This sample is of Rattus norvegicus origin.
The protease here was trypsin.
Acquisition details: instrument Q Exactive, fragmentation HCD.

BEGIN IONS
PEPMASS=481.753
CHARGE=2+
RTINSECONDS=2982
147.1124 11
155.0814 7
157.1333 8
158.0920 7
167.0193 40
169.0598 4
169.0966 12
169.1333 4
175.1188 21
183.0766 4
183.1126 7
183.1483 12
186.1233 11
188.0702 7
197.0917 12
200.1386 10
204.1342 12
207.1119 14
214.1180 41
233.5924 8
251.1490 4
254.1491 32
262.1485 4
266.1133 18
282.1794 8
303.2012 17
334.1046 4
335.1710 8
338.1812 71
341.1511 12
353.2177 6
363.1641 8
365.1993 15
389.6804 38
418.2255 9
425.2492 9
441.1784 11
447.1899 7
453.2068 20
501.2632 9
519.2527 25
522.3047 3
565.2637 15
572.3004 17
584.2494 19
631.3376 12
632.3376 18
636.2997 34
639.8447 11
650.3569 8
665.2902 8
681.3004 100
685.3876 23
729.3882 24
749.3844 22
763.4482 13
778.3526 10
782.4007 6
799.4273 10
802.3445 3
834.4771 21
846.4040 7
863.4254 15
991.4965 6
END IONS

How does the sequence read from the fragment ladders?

With a charge of 2+, the precursor at m/z 481.753 amounts to 961.491 Da as a neutral molecule.

Take water plus a proton (19.018) as the start and read the y series from the C-terminus:
y1 147.1124: +128.0946 = K
y2 204.1342: +57.0218 = G
y3 303.2012: +99.0670 = V
y4 418.2255: +115.0243 = maybe D
y5 565.2637: +147.0382 = M(+15.99)
y6 636.2997: +71.0360 = A
y7 749.3844: +113.0847 = L/I
y8 863.4254: +114.0410 = N
From the end of the y ladder to the whole peptide (MH+): 99.07 = V

So far the sequence reads VNLAM[Oxidation][gap 115.0243]VGK, with masses in place of the unread parts. Any L could be I.

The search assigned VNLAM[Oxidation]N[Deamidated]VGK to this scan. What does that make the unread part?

115.0243 Da is N[Deamidated], whose residues add up to 115.027.
The whole peptide comes to 961.490 Da, against 961.491 measured.

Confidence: almost certain
Fragment annotation: 147.1124: y1+; 186.1233: a2+; 197.0917: b2-NH3+; 204.1342: y2+; 214.1180: b2+; 303.2012: y3+; 334.1046: int(AM[Oxidation]N[Deamidated]); 418.2255: y4+; 447.1899: int(LAM[Oxidation]N[Deamidated]); 501.2632: y5-CH4SO+; 565.2637: y5+; 572.3004: y6-CH4SO+; 636.2997: y6+; 685.3876: y7-CH4SO+; 749.3844: y7+; 799.4273: y8-CH4SO+; 846.4040: y8-NH3+; 863.4254: y8+